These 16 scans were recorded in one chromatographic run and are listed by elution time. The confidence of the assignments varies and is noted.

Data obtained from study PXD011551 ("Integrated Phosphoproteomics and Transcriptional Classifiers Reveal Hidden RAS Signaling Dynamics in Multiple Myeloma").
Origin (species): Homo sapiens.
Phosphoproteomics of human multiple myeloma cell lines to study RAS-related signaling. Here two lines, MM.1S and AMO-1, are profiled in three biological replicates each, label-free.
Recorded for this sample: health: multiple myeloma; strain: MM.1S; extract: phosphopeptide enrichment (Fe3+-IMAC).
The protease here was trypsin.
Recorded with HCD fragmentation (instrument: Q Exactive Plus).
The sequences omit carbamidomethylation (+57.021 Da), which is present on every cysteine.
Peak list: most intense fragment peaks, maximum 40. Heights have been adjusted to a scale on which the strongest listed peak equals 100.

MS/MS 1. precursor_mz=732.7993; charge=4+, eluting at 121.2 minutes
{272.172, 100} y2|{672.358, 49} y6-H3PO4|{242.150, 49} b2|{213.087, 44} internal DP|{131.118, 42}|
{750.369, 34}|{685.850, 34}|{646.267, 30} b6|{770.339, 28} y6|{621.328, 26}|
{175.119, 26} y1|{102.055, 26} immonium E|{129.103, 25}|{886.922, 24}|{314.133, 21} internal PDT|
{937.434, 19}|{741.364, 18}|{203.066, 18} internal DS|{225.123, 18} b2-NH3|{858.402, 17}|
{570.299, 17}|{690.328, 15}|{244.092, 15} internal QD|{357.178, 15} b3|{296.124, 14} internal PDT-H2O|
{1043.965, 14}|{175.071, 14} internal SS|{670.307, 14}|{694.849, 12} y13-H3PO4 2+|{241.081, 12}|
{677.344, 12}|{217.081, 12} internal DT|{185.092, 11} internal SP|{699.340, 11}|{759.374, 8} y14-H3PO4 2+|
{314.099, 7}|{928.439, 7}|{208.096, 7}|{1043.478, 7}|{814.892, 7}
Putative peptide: LQDSSDPDTGS(+79.97)EEEGSSRLSPPHS(+79.97)PR isolated at M+1 (prob. 0.40); alternatively LQDSSDPDT(+79.97)GSEEEGSSRLSPPHS(+79.97)PR isolated at M+1 (prob. 0.30); alternatively LQDSS(+79.97)DPDTGSEEEGSSRLSPPHS(+79.97)PR isolated at M+1 (prob. 0.05); alternatively LQDSSDPDTGSEEEGSSRLS(+79.97)PPHS(+79.97)PR isolated at M+1 (prob. 0.05)

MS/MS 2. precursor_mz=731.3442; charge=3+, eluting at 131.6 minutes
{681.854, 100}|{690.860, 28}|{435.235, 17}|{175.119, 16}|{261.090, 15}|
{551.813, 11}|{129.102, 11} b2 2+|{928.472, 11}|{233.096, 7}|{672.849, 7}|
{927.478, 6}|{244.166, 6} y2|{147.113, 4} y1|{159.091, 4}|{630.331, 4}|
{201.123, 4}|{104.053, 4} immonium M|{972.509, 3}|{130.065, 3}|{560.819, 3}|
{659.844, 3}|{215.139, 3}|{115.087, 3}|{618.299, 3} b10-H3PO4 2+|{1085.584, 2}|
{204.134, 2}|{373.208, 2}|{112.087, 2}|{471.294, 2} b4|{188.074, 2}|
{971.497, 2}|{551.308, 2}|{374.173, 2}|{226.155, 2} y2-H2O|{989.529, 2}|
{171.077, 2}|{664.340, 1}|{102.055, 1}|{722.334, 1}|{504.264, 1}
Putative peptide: KKN(+0.98)VQCS(+79.97)FM(+15.99)LDSVGGSLPK (prob. 0.30)

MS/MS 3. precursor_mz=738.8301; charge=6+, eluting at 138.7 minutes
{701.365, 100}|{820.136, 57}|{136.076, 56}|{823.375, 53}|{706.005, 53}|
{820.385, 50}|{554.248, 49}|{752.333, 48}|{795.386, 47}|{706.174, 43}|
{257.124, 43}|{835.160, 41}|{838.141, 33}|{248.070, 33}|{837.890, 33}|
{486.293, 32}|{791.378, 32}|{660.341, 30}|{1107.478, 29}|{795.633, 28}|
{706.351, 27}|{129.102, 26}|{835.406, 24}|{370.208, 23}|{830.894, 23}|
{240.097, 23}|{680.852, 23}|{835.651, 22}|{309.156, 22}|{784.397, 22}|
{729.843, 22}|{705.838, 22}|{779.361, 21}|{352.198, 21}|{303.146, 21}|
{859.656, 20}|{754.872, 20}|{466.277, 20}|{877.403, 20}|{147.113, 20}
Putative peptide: no reliable match

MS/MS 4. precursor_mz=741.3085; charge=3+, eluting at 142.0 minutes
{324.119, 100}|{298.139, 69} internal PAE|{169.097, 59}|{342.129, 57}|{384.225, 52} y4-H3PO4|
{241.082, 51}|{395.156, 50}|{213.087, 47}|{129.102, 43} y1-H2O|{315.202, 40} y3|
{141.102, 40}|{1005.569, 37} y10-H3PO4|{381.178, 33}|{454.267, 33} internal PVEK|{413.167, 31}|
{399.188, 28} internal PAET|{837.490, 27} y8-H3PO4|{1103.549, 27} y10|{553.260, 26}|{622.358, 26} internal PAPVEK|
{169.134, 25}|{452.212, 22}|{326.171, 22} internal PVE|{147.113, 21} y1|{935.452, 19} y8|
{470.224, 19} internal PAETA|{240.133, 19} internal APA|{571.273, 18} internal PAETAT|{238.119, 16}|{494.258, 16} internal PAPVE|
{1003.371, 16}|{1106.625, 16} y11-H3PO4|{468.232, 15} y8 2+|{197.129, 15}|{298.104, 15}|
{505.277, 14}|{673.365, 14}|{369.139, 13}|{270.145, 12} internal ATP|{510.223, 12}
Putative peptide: S(+79.97)ET(+79.97)APAETATPAPVEKS(+79.97)PAK (prob. 0.35); alternatively S(+79.97)ETAPAET(+79.97)ATPAPVEKS(+79.97)PAK (prob. 0.15); alternatively S(+79.97)ETAPAETAT(+79.97)PAPVEKS(+79.97)PAK (prob. 0.15); alternatively SET(+79.97)APAET(+79.97)ATPAPVEKS(+79.97)PAK (prob. 0.10)

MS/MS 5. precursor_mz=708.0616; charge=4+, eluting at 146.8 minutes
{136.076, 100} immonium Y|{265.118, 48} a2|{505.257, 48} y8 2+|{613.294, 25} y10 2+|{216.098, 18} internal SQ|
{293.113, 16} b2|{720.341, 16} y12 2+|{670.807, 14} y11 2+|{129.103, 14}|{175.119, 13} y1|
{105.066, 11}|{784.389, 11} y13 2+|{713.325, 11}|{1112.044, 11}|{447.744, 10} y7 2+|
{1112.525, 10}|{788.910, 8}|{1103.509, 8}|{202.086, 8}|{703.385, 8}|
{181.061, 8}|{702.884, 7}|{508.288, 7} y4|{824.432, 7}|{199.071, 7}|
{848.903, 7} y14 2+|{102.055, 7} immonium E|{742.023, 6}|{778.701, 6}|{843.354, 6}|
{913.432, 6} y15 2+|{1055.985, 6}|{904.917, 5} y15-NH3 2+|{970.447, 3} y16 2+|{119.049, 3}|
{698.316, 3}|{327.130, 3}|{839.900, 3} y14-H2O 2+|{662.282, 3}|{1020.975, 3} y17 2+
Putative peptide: YESQLS(+79.97)TNEEKVDTDDRTEGYLR isolated at M+1 (prob. 0.60); alternatively YES(+79.97)QLSTNEEKVDTDDRTEGYLR isolated at M+1 (prob. 0.35)
Protein's organism: Homo sapiens

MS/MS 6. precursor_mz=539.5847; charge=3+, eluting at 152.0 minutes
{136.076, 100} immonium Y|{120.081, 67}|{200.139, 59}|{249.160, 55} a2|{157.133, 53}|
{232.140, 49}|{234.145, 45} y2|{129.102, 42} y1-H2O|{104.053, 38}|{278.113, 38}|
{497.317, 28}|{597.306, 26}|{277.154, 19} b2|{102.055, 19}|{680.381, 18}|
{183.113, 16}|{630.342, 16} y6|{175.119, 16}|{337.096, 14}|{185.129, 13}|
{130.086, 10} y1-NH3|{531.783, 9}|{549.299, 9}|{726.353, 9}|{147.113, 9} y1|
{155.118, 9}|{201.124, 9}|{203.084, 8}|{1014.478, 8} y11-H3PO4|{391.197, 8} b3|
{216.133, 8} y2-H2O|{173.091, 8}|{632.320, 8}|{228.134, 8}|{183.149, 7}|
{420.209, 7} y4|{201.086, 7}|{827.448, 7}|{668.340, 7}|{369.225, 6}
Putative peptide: IYNISGNGS(+79.97)PLADSK isolated at M+1 (prob. 0.85); alternatively IYNIS(+79.97)GNGSPLADSK isolated at M+1 (prob. 0.10)
Protein's organism: Homo sapiens
Residues the ladder does not order: I1-Y2, I4-S9, P10-L11, A12-D13

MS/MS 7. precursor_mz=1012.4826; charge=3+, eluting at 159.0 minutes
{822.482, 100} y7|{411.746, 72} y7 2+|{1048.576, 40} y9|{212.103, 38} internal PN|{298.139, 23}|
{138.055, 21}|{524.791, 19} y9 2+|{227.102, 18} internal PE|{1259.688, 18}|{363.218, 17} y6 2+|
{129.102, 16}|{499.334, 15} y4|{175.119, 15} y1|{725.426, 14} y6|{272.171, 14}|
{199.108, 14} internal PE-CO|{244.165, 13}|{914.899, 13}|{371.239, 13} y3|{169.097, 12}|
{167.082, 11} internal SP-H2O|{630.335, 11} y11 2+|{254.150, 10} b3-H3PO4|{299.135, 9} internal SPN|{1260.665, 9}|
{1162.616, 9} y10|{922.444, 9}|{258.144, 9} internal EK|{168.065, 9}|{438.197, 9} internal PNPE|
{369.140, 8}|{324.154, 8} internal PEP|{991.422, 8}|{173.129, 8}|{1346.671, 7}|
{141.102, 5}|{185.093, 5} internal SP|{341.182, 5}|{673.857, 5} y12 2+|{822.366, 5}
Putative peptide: AS(+79.97)LGTGTAS(+79.97)PRTSLEVSPNPEPPEKPVR isolated at M+1 (prob. 0.15); alternatively ASLGTGTAS(+79.97)PRTS(+79.97)LEVSPNPEPPEKPVR isolated at M+1 (prob. 0.10); alternatively ASLGT(+79.97)GTAS(+79.97)PRTSLEVSPNPEPPEKPVR isolated at M+1 (prob. 0.05); alternatively ASLGTGTAS(+79.97)PRTSLEVS(+79.97)PNPEPPEKPVR isolated at M+1 (prob. 0.05)

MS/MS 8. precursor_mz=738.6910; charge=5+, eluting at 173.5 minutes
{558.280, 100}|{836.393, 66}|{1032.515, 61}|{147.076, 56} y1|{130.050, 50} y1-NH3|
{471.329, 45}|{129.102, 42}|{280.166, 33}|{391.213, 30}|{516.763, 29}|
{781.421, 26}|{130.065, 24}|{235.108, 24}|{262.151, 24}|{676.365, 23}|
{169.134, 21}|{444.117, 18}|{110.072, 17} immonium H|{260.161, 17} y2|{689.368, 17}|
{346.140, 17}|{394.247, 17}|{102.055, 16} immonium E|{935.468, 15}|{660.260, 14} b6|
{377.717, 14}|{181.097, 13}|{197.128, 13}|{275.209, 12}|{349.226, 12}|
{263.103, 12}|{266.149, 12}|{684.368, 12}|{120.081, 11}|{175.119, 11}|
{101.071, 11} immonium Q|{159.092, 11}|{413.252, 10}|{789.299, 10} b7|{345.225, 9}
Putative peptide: TRDDGDEEGLLTHS(+79.97)EEELEHS(+79.97)QDTDADDGALQ isolated at M+2 (prob. 0.15); alternatively TRDDGDEEGLLT(+79.97)HS(+79.97)EEELEHSQDTDADDGALQ isolated at M+2 (prob. 0.15); alternatively TRDDGDEEGLLT(+79.97)HSEEELEHS(+79.97)QDTDADDGALQ isolated at M+2 (prob. 0.10); alternatively TRDDGDEEGLLTHS(+79.97)EEELEHSQDT(+79.97)DADDGALQ isolated at M+2 (prob. 0.05)

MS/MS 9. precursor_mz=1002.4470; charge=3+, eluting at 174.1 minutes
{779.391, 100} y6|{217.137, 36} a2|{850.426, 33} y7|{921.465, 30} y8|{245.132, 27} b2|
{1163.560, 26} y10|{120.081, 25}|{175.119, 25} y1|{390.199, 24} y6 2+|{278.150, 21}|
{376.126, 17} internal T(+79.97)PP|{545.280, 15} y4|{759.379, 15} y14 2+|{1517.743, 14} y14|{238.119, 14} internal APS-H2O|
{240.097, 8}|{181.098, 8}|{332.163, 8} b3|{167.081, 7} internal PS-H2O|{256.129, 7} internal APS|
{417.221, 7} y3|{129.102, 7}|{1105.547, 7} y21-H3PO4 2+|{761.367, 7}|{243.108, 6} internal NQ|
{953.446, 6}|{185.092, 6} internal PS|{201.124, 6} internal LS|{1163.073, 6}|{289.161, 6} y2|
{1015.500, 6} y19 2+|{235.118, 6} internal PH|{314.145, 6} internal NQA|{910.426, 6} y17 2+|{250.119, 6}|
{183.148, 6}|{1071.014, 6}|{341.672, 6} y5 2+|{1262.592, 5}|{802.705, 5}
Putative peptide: MLSST(+79.97)PPT(+79.97)PIACAPSAVNQAAPHQQNR isolated at M+1 (prob. 0.50); alternatively MLSS(+79.97)TPPT(+79.97)PIACAPSAVNQAAPHQQNR isolated at M+1 (prob. 0.25); alternatively MLSS(+79.97)T(+79.97)PPTPIACAPSAVNQAAPHQQNR isolated at M+1 (prob. 0.15)
Protein's organism: Homo sapiens

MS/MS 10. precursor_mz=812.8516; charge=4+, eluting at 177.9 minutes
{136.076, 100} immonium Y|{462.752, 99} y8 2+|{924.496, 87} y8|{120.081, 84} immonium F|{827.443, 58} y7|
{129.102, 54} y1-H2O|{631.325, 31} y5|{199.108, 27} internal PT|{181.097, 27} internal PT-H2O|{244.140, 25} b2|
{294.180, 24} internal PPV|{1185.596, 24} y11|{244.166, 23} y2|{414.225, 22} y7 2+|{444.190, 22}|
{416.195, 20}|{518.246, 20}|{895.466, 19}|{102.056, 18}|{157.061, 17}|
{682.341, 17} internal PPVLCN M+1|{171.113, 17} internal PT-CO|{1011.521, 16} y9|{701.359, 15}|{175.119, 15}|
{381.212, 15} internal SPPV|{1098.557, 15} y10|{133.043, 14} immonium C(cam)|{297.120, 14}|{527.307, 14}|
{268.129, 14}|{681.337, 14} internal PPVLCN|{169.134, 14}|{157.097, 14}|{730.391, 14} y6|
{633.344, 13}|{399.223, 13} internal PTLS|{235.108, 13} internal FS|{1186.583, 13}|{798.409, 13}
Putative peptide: RSSM(+15.99)SSCGSSGYFSSS(+79.97)PTLSSSPPVLCNPK isolated at M+1 (prob. 0.20); alternatively RSS(+79.97)M(+15.99)SSCGSSGYFSSSPTLSSSPPVLCNPK isolated at M+1 (prob. 0.10); alternatively RSSM(+15.99)S(+79.97)SCGSSGYFSSSPTLSSSPPVLCNPK isolated at M+1 (prob. 0.10); alternatively RSSM(+15.99)SS(+79.97)CGSSGYFSSSPTLSSSPPVLCNPK isolated at M+1 (prob. 0.10)

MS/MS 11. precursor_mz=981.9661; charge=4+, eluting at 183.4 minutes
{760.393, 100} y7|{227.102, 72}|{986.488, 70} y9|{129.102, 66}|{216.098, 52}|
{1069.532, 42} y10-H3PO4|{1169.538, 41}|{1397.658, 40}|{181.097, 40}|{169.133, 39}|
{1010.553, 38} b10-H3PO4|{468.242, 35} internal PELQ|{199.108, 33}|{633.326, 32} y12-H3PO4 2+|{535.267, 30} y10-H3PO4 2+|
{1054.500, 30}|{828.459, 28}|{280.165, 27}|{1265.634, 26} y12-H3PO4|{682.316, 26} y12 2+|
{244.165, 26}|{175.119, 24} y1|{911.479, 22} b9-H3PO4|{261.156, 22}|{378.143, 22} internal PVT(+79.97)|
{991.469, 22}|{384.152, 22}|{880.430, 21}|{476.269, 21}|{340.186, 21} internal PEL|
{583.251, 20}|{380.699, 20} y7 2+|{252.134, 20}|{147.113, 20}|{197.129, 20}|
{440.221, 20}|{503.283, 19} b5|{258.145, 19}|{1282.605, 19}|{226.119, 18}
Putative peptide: SSVKTPET(+79.97)VVPTAPELQPSTSTDQPVT(+79.97)PEPTSQATR isolated at M+1 (prob. 0.30); alternatively SSVKT(+79.97)PETVVPTAPELQPSTSTDQPVT(+79.97)PEPTSQATR isolated at M+1 (prob. 0.10); alternatively S(+79.97)SVKTPETVVPTAPELQPSTSTDQPVT(+79.97)PEPTSQATR isolated at M+1 (prob. 0.10); alternatively SS(+79.97)VKTPETVVPTAPELQPSTSTDQPVT(+79.97)PEPTSQATR isolated at M+1 (prob. 0.05)

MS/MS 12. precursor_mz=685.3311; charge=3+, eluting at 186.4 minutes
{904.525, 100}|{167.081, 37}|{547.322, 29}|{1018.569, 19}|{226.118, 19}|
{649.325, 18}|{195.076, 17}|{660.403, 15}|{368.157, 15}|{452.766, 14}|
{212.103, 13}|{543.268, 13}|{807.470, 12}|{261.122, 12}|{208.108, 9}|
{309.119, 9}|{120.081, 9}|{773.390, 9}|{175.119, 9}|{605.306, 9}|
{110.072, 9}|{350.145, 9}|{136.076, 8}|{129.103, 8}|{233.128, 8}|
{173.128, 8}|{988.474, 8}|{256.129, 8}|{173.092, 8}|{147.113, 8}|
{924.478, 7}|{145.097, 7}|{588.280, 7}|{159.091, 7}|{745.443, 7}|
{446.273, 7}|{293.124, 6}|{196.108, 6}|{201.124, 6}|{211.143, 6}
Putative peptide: unassigned

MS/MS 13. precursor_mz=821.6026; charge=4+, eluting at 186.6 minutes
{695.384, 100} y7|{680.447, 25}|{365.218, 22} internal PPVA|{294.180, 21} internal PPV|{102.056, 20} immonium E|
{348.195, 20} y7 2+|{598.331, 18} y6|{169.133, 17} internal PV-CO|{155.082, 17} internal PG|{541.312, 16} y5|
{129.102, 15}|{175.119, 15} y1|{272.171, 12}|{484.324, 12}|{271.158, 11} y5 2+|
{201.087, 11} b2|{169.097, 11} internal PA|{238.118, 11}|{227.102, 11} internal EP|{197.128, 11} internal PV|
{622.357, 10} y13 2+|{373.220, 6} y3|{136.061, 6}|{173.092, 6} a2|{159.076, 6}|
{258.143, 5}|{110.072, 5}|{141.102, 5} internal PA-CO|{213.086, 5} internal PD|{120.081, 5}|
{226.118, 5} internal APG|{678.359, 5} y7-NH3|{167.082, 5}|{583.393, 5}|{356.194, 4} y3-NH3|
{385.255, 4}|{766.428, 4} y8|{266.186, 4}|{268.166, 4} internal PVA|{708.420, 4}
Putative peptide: AEPAS(+79.97)PDS(+79.97)PKGSS(+79.97)ETETEPPVALAPGPAPTR (prob. 0.20); alternatively AEPAS(+79.97)PDS(+79.97)PKGS(+79.97)SETETEPPVALAPGPAPTR (prob. 0.20); alternatively AEPAS(+79.97)PDS(+79.97)PKGSSETET(+79.97)EPPVALAPGPAPTR (prob. 0.10); alternatively AEPAS(+79.97)PDS(+79.97)PKGSSET(+79.97)ETEPPVALAPGPAPTR (prob. 0.10)

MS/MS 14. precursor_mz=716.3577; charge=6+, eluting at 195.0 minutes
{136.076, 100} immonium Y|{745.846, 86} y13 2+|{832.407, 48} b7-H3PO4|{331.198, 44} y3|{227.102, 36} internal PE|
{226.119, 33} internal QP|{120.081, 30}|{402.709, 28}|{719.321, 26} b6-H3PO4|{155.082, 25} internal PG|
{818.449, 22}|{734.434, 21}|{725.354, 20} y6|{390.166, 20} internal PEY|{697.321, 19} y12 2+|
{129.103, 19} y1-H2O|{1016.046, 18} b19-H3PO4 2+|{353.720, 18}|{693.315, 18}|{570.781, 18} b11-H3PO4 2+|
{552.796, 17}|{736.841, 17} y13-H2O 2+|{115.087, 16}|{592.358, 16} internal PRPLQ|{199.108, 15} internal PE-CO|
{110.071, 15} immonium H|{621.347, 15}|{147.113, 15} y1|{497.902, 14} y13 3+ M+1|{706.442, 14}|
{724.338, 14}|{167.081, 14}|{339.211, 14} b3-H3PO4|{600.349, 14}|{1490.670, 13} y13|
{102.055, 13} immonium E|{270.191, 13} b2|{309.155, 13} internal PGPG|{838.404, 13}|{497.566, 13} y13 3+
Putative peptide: RLS(+79.97)NVS(+79.97)LPGPGLSVPRPLQPEYVALPSEESHVHQEPSK isolated at M+2 (prob. 0.90)
Protein's organism: Homo sapiens
Residues the ladder does not order: R1-L2, S3-L25, S27-V32, H33-E35, P36-S37

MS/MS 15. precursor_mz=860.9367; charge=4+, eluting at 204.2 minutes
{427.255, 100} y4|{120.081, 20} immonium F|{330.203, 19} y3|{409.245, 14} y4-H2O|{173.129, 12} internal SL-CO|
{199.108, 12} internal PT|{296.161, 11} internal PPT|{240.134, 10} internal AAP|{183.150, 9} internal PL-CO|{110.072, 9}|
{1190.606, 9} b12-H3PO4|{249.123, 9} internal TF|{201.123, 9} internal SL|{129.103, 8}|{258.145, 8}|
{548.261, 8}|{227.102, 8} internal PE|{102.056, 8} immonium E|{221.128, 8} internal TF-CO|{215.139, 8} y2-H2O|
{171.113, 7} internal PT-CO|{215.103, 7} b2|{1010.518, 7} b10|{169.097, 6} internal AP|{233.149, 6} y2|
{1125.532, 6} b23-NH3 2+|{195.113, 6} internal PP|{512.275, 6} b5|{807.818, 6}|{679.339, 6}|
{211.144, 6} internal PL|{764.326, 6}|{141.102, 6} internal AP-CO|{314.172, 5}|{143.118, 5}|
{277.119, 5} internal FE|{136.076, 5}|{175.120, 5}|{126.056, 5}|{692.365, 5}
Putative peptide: VDSPLPSDKAPT(+79.97)PPGKGAAPESSLITFEAAPPTL isolated at M+2 (prob. 0.35); alternatively VDSPLPSDKAPTPPGKGAAPESS(+79.97)LITFEAAPPTL isolated at M+2 (prob. 0.10); alternatively VDSPLPSDKAPTPPGKGAAPES(+79.97)SLITFEAAPPTL isolated at M+2 (prob. 0.10); alternatively VDSPLPSDKAPTPPGKGAAPESSLIT(+79.97)FEAAPPTL isolated at M+2 (prob. 0.05)

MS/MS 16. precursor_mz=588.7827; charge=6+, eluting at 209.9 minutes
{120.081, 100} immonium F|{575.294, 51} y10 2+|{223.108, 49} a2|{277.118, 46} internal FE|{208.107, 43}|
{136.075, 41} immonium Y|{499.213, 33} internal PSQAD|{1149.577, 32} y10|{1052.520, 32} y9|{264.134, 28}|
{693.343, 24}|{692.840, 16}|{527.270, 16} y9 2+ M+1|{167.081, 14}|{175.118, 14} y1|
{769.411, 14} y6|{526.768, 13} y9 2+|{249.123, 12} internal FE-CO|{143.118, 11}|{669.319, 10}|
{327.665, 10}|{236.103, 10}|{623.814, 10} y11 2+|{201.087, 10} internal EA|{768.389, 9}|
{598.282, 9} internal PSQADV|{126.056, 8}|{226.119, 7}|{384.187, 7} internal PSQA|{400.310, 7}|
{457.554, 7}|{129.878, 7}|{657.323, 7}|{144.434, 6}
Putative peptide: SYIEGYVPSQADVAVFEAVSS(+79.97)PPPADLCHALR isolated at M+2 (prob. 0.15); alternatively S(+79.97)YIEGYVPSQADVAVFEAVSSPPPADLCHALR isolated at M+2 (prob. 0.15); alternatively SYIEGYVPSQADVAVFEAVS(+79.97)SPPPADLCHALR isolated at M+2 (prob. 0.10); alternatively SY(+79.97)IEGYVPSQADVAVFEAVSSPPPADLCHALR isolated at M+2 (prob. 0.05)